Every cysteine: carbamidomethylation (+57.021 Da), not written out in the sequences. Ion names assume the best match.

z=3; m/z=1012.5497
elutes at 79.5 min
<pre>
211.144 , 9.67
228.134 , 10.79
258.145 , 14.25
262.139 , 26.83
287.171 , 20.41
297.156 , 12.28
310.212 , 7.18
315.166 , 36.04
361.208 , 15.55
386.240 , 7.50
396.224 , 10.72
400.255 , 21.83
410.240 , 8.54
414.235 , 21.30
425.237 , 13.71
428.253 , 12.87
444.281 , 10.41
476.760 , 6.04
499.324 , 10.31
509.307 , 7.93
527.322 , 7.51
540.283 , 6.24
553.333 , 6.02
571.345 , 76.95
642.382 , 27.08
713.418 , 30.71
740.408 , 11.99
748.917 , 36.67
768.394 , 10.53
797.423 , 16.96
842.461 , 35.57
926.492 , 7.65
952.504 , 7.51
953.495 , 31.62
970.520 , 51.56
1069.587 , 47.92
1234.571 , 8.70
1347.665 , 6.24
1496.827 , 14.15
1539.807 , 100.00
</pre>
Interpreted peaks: no ion series assigned
Proposed sequence: unidentified
Measured neutral mass: 3034.627 Da

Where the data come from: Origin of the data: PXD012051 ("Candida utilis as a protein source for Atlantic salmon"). Derived from Salmo salar. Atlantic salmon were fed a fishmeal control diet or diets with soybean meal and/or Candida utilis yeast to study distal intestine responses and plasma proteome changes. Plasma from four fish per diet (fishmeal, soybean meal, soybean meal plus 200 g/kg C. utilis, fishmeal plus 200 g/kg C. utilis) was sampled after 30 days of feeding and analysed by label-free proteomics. Sample details: material: blood plasma. Protease used: trypsin. The measurements were made on Q Exactive.